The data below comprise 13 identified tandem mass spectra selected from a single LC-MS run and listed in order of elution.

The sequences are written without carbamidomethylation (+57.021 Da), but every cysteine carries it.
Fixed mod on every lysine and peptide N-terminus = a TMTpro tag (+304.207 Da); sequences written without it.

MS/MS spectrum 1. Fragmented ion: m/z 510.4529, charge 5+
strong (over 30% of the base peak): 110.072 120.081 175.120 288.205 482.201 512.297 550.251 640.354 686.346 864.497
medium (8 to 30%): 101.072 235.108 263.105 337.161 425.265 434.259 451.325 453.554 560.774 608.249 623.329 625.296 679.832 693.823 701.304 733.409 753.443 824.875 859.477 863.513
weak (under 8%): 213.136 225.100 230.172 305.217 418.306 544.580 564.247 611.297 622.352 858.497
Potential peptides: {"EHDYRDEHFDFIQSHIR": 0.99}
PTMs: only the fixed ones
Precursor error: +2.6 ppm
Explained intensity: 73%
Bond coverage: 12 of 16
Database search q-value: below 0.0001
Protein: Cytoplasmic dynein 1 light intermediate chain 1 (Dync1li1, Q8R1Q8)
Neutral mass: 2547.228 Da
Residues whose order the peaks leave open: H2-D3, Y4-D6, F9-D10
Interpreted peaks: 101.072 -> imm. Q, 110.072 -> imm. H, 120.081 -> imm. F, 175.120 -> y1, 213.136 -> y3²⁺, 225.100 -> internal SH, 235.108 -> internal FD-CO, 263.105 -> internal FD, 288.205 -> y2, 305.217 -> tag ion, 425.265 -> y3, 434.259 -> b1, 512.297 -> y4, 550.251 -> b10³⁺, 560.774 -> b6²⁺, 564.247 -> internal YRDE, 622.352 -> y5-H2O, 623.329 -> y5-NH3, 625.296 -> b7²⁺, 640.354 -> y5, 686.346 -> b3, 693.823 -> b8²⁺, 753.443 -> y6, 824.875 -> b10²⁺

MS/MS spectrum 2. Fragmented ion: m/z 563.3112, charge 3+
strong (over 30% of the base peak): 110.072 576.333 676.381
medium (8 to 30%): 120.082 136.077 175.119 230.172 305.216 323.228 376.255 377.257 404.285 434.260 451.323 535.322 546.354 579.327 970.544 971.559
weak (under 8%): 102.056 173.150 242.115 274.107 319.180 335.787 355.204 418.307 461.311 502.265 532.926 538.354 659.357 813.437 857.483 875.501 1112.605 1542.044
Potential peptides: {"VGDPTTHPGSLFR": 0.99}
PTMs: only the fixed ones
Precursor error: +6.1 ppm
Explained intensity: 65%
Bond coverage: 7 of 12
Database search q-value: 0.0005
Protein: Conserved oligomeric Golgi complex subunit 1 (Cog1, Q9Z160)
Neutral mass: 1686.912 Da
Residues whose order the peaks leave open: P4-T6, G9-F12
Interpreted peaks: 110.072 -> imm. H, 120.082 -> imm. F, 175.119 -> y1, 242.115 -> internal PGS, 305.216 -> tag ion, 404.285 -> b1, 461.311 -> b2, 502.265 -> internal PGSLF, 576.333 -> b3, 579.327 -> y5, 659.357 -> y6-NH3, 676.381 -> y6, 813.437 -> y7

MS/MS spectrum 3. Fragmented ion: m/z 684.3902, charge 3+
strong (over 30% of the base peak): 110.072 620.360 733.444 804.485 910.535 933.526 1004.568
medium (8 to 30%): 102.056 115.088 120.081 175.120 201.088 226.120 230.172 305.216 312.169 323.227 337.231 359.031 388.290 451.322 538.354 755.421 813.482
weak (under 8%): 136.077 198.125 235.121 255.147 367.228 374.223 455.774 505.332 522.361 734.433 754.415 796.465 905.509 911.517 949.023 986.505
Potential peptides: {"SLDIAEAHPQFSK": 0.99}
PTMs: only the fixed ones
Precursor error: +7.0 ppm
Explained intensity: 73%
Bond coverage: 10 of 12
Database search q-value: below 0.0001
Protein: BR serine/threonine kinase 2 (Brsk2, G3UWV4)
Neutral mass: 2050.149 Da
Residues whose order the peaks leave open: S1-L2, Q10-F11
Interpreted peaks: 102.056 -> imm. E, 110.072 -> imm. H, 120.081 -> imm. F, 198.125 -> internal PQ-CO, 201.088 -> internal AE, 226.120 -> internal PQ, 235.121 -> internal HP, 305.216 -> tag ion, 451.322 -> y1, 455.774 -> y5²⁺, 505.332 -> b2, 538.354 -> y2, 620.360 -> b3, 733.444 -> b4, 804.485 -> b5, 813.482 -> y4, 910.535 -> y5, 933.526 -> b6, 1004.568 -> b7

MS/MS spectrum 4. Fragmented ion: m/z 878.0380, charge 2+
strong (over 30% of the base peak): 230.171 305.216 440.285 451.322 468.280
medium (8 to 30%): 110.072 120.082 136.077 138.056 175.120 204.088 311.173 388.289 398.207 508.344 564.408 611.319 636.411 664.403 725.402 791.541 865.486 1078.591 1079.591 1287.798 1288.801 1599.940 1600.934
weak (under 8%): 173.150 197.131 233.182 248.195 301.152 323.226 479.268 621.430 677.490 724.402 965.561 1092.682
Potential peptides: {"YPVNSVNILK": 0.99}
PTMs: only the fixed ones
Precursor error: +1.5 ppm
Explained intensity: 64%
Bond coverage: 7 of 9
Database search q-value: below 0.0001
Protein: T-complex protein 1 subunit alpha (Tcp1, P11983)
Neutral mass: 1754.061 Da
Residues whose order the peaks leave open: P2-V3, N4-S5
Interpreted peaks: 136.077 -> imm. Y, 197.131 -> internal PV, 301.152 -> internal VNS, 305.216 -> tag ion, 311.173 -> internal PVN, 398.207 -> internal PVNS, 440.285 -> a1, 451.322 -> y1, 468.280 -> b1, 564.408 -> y2, 611.319 -> internal PVNSVN, 636.411 -> a3, 664.403 -> b3, 677.490 -> y3, 791.541 -> y4, 865.486 -> b5, 1078.591 -> b7, 1079.591 -> b7+i, 1287.798 -> y9

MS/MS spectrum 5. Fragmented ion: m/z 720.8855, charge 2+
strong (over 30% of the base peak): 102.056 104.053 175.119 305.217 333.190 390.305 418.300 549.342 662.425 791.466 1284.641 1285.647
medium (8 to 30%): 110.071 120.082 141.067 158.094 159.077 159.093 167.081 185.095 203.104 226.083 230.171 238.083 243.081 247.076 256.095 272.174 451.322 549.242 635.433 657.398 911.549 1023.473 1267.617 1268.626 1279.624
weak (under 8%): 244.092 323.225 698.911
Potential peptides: {"IWQNFDSAR": 0.90}
PTMs: only the fixed ones
Precursor error: +5.7 ppm
Explained intensity: 32%
Bond coverage: 3 of 8
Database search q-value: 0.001
Protein: Regulatory-associated protein of mTOR (Rptor, Q8K4Q0)
Neutral mass: 1439.756 Da
Residues whose order the peaks leave open: W2-D6, S7-A8
Interpreted peaks: 120.082 -> imm. F, 158.094 -> y1-NH3, 159.093 -> imm. W, 175.119 -> y1, 305.217 -> tag ion, 333.190 -> y3, 390.305 -> a1, 418.300 -> b1, 1023.473 -> y8

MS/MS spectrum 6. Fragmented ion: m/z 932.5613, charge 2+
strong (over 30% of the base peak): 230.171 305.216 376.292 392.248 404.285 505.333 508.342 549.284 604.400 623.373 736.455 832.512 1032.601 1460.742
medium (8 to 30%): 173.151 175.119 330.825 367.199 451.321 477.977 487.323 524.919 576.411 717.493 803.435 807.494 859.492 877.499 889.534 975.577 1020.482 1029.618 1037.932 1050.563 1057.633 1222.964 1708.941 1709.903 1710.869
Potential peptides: {"SLVLDGPAALDGK": 0.99}
PTMs: only the fixed ones
Precursor error: +6.3 ppm
Explained intensity: 63%
Bond coverage: 11 of 12
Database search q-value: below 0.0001
Protein: Membrane-associated guanylate kinase, WW and PDZ domain-containing protein 1 (Magi1, Q6RHR9)
Neutral mass: 1863.108 Da
Residues whose order the peaks leave open: P7-A8
Interpreted peaks: 305.216 -> tag ion, 392.248 -> b1, 451.321 -> y1, 487.323 -> b2-H2O, 505.333 -> b2, 508.342 -> y2, 576.411 -> a3, 604.400 -> b3, 623.373 -> y3, 717.493 -> b4, 736.455 -> y4, 807.494 -> y5, 832.512 -> b5, 889.534 -> b6, 975.577 -> y7, 1032.601 -> y8, 1057.633 -> b8

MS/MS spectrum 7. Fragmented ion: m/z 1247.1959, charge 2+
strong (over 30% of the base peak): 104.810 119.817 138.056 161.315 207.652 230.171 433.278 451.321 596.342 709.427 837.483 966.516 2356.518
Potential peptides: {"QYLQEVGYTDTILDVK": 0.90}
PTMs: only the fixed ones
Precursor error: +4.5 ppm
Explained intensity: 49%
Bond coverage: 6 of 15
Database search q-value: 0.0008
Protein: Striatin (Strn, O55106)
Neutral mass: 2492.377 Da
Residues whose order the peaks leave open: V6-V15
Interpreted peaks: 433.278 -> b1, 451.321 -> y1, 596.342 -> b2, 709.427 -> b3, 837.483 -> b4, 966.516 -> b5

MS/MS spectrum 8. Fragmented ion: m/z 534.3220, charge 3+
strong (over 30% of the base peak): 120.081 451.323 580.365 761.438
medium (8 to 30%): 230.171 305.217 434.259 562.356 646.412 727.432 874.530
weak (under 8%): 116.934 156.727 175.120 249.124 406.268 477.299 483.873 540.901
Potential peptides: {"EVLDLFEK": 0.99}
PTMs: only the fixed ones
Precursor error: +4.5 ppm
Explained intensity: 88%
Bond coverage: 6 of 7
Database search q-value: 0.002
Protein: Protein diaphanous homolog 2 (Diaph2, O70566)
Neutral mass: 1599.944 Da
Residues whose order the peaks leave open: V2-L3
Interpreted peaks: 120.081 -> imm. F, 305.217 -> tag ion, 406.268 -> a1, 434.259 -> b1, 451.323 -> y1, 562.356 -> y2-H2O, 580.365 -> y2, 646.412 -> b3, 727.432 -> y3, 761.438 -> b4, 874.530 -> b5

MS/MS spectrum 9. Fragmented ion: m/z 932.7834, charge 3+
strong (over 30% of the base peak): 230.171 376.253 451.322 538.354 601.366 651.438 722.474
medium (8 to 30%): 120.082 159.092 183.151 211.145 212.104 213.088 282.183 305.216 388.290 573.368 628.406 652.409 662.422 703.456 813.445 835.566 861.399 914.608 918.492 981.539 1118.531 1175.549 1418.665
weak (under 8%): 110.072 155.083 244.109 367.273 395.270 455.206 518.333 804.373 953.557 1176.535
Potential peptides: {"APGAPDPAPGGWGWGWAGGGGWAGGSR": 0.90}
PTMs: only the fixed ones
Precursor error: +0.2 ppm
Explained intensity: 29%
Bond coverage: 8 of 26
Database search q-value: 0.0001
Protein: Hyaluronan and proteoglycan link protein 4 (Hapln4, Q80WM4)
Neutral mass: 2795.328 Da
Residues whose order the peaks leave open: P2-A4, P5-D6, P7-A8, P9-W14, W16-A17, G19-R27
Interpreted peaks: 159.092 -> imm. W, 212.104 -> internal PGG, 305.216 -> tag ion, 376.253 -> b1, 455.206 -> internal PGGWG, 573.368 -> a4, 601.366 -> b4, 804.373 -> y9, 813.445 -> b6, 861.399 -> y10, 981.539 -> b8, 1118.531 -> y12, 1175.549 -> y13

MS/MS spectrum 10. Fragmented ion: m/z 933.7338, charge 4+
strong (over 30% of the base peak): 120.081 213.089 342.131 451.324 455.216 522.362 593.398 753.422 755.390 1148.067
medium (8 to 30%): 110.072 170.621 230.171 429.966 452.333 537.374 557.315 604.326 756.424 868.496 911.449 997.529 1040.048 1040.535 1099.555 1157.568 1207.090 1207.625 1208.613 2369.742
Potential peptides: {"SYAEIEQTITLDHSEGFSVLPDELCAAK": 0.90}
PTMs: only the fixed ones
Precursor error: +4.4 ppm
Explained intensity: 69%
Bond coverage: 8 of 27
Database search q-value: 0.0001
Protein: Ankyrin-2 (Ank2, Q8C8R3)
Neutral mass: 3730.906 Da
Residues whose order the peaks leave open: S1-E4, Q7-L20, P21-L24
Interpreted peaks: 110.072 -> imm. H, 120.081 -> imm. F, 213.089 -> internal PD, 342.131 -> internal PDE, 451.324 -> y1, 455.216 -> internal LPDE, 522.362 -> y2, 593.398 -> y3, 604.326 -> y8²⁺, 753.422 -> y4, 755.390 -> b4, 868.496 -> b5, 997.529 -> b6, 1148.067 -> b18-H2O²⁺, 1207.625 -> y8, 1208.613 -> b8-H2O

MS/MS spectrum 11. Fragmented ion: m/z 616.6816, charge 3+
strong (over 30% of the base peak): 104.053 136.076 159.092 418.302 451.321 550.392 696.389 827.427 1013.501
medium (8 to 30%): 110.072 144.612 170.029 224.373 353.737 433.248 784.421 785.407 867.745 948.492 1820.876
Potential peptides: {"LYDMADVWVK": 0.99}
PTMs: only the fixed ones
Precursor error: +4.4 ppm
Explained intensity: 77%
Bond coverage: 6 of 9
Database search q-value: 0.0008
Protein: Exocyst complex component 4 (Exoc4, O35382)
Neutral mass: 1847.023 Da
Residues whose order the peaks leave open: Y2-D3, A5-D6, V7-W8
Interpreted peaks: 104.053 -> imm. M, 136.076 -> imm. Y, 159.092 -> imm. W, 418.302 -> b1, 451.321 -> y1, 550.392 -> y2, 696.389 -> b3, 827.427 -> b4, 1013.501 -> b6

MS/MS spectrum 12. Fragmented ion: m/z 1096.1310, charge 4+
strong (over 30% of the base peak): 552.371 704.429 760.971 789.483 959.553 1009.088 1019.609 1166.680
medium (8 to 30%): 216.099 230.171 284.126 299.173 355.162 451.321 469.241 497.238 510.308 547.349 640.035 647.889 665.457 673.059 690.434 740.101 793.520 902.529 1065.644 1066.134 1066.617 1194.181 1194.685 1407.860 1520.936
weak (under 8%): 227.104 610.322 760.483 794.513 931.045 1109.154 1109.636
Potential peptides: {"IKQDSNLIGPEGGVLSSTVVSQVQAVFPEGALTK": 0.99}
PTMs: only the fixed ones
Precursor error: +5.1 ppm
Explained intensity: 82%
Bond coverage: 16 of 33
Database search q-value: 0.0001
Protein: Ankyrin-2 (Ank2, Q8C8R3)
Neutral mass: 4380.495 Da
Residues whose order the peaks leave open: I1-D4, S5-N6, P10-E11, L15-S16, S17-V26, P28-E29, G30-A31
Interpreted peaks: 216.099 -> internal SQ, 227.104 -> internal PE, 284.126 -> internal GPE, 299.173 -> internal VQA, 355.162 -> internal PEGA, 451.321 -> y1, 510.308 -> y7²⁺, 547.349 -> b4²⁺, 552.371 -> y2, 647.889 -> b6²⁺, 665.457 -> y3, 704.429 -> b7²⁺, 760.971 -> b8²⁺, 789.483 -> b9²⁺, 793.520 -> y5, 902.529 -> b11²⁺, 931.045 -> b12²⁺, 959.553 -> b13²⁺, 1009.088 -> b14²⁺, 1019.609 -> y7, 1109.154 -> b16²⁺, 1166.680 -> y8, 1194.181 -> b18-H2O²⁺, 1194.685 -> b18-H2O²⁺+i, 1407.860 -> b7, 1520.936 -> b8

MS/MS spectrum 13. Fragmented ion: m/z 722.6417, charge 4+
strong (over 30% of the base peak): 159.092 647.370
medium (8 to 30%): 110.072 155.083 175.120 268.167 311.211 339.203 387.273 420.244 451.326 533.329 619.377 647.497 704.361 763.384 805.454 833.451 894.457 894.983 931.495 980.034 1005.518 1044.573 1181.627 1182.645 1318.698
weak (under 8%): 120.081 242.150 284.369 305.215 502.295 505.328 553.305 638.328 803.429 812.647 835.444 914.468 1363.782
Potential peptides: {"DLNWPGLAVDLAHHLQVSDDVIR": 0.99}
PTMs: only the fixed ones
Precursor error: +2.2 ppm
Explained intensity: 80%
Bond coverage: 13 of 22
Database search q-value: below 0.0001
Protein: Rab3 GTPase-activating protein non-catalytic subunit (Rab3gap2, Q8BMG7)
Neutral mass: 2886.538 Da
Residues whose order the peaks leave open: P5-A12, S18-D19, V21-I22
Interpreted peaks: 110.072 -> imm. H, 155.083 -> internal PG, 159.092 -> imm. W, 175.120 -> y1, 242.150 -> internal LQ, 268.167 -> internal PGL, 305.215 -> tag ion, 339.203 -> internal PGLA, 387.273 -> y3, 420.244 -> b1, 502.295 -> y4, 505.328 -> a2, 533.329 -> b2, 553.305 -> internal PGLAVD, 619.377 -> a3, 647.370 -> b3, 704.361 -> y6, 803.429 -> y7, 805.454 -> a4, 833.451 -> b4, 914.468 -> y8-NH3, 931.495 -> y8, 1044.573 -> y9, 1181.627 -> y10, 1318.698 -> y11

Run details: The sample was taken from Mus musculus. The sample: material: medial prefrontal cortex. Proteins were subjected to digestion with trypsin. Mass spectrometer: Orbitrap Fusion Lumos.